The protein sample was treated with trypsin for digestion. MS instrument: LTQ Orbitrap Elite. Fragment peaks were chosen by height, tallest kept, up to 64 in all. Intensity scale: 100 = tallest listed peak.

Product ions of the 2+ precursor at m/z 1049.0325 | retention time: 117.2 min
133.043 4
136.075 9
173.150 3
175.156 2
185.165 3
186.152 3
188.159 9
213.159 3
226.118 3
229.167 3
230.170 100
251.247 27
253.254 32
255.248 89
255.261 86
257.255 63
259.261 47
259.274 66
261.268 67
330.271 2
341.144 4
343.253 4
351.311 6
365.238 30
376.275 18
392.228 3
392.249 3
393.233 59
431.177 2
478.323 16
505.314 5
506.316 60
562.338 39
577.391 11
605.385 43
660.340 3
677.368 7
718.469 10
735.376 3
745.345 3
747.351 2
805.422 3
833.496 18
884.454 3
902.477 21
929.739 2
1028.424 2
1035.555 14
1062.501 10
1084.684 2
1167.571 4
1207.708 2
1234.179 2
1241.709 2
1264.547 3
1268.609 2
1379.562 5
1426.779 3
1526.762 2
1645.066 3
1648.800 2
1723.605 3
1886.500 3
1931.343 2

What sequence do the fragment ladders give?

Precursor (2+) at m/z 1049.0325: neutral mass 2096.050 Da.

The y ladder begins at 19.018 (water plus a proton) and is read from the C-terminus:
y1 376.275: +357.257 = K(+229.16)
y2 505.314: +129.039 = E
y3 562.338: +57.024 = G
y4 677.368: +115.030 = D
y5 805.422: +128.054 = Q
y6 902.477: +97.055 = P
y7 1062.501: +160.024 = C(+57.02)
Last y -> MH+ (whole peptide): 1034.56 = a stretch of undetermined residues

b series (read from the N-terminus; start 1.007, a proton):
b1 393.233: +392.226 = Y with the terminal +229.16
b2 506.316: +113.083 = L/I
b3 605.385: +99.069 = V
b4 718.469: +113.084 = L/I
b5 833.496: +115.027 = D
b7 1035.555: +202.059 = tentatively A + M, or D + S, order unknown

Partial sequence: (+229.16)-YLVLD<gap 202.059>C(+57.02)PQDGEK(+229.16). I and L are not distinguished.

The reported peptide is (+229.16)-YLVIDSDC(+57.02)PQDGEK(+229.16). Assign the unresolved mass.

202.059 = SD (calculated 202.059)
Whole peptide: calculated 2096.050 Da, measured 2096.050.

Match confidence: very high, 99%
Peak annotations: 376.275: y1, 505.314: y2, 562.338: y3, 677.368: y4, 805.422: y5, 902.477: y6, 1062.501: y7, 393.233: b1, 506.316: b2, 605.385: b3, 718.469: b4, 833.496: b5, 1035.555: b7, 660.340: y4-NH3, 365.238: a1, 478.323: a2, 577.391: a3, 341.144: PQD internal, 431.177: IDSD internal, 133.043: C(cam) immonium, 136.075: Y immonium, 230.170: whole tag